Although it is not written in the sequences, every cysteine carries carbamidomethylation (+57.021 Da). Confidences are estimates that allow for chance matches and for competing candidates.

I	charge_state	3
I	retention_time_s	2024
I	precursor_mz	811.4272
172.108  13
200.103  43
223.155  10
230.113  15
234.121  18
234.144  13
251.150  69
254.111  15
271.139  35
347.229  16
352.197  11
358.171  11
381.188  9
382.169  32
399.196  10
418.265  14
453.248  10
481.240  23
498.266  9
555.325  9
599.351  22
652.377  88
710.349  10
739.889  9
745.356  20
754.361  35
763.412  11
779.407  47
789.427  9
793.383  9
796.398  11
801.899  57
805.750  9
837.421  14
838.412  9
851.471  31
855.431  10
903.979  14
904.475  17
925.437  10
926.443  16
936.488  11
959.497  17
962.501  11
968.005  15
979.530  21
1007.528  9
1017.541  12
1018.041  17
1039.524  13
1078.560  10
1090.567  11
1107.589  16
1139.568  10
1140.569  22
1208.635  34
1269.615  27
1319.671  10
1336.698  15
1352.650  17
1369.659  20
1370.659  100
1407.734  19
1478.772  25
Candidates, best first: {"QAAQVQTQVAAQTQQAQPHALSK": 0.99}
Modified residues: none
Formula: C102H170N34O35
Backbone bonds with an ion: 18 of 22
Measured neutral mass: 2431.260 Da
Stretches of unproven order: Q1-A2, T7-Q8, A16-Q17, S22-K23
Ions assigned:
  234.14 y2
  347.23 y3
  418.27 y4
  555.33 y5
  652.38 y6
  851.47 y8
  979.53 y9
  1107.59 y10
  1208.64 y11
  1336.70 y12
  1407.73 y13
  1478.77 y14
  739.89 y14^2+
  789.43 y15^2+
  903.98 y17^2+
  968.01 y18^2+
  1017.54 y19^2+
  200.10 b2
  271.14 b3
  399.20 b4
  498.27 b5
  855.43 b8
  763.41 y7-NH3
  962.50 y9-NH3
  1090.57 y10-NH3
  1319.67 y12-NH3
  959.50 y18-NH3^2+
  254.11 b3-NH3
  381.19 b4-H2O
  382.17 b4-NH3
  481.24 b5-NH3
  710.35 b7-NH3
  837.42 b8-H2O
  838.41 b8-NH3
  936.49 b9-H2O
  1007.53 b10-H2O
  1078.56 b11-H2O
  172.11 a2
  805.75 precursor-NH3^3+
  230.11 int QT
  358.17 int QTQ
  904.48 y17^2+ isotope
  1018.04 y19^2+ isotope
Probable second peptide in the scan: IHTETLEYNSAVSR [z=2] - b2 251.15, b3 352.20, y7 796.40, y8 925.44, y10 1139.57, y12 1369.66

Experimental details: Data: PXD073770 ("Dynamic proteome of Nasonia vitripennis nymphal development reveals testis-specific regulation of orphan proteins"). Taxon: Nasonia vitripennis. The digestion used trypsin. Acquisition was done on Q Exactive HF.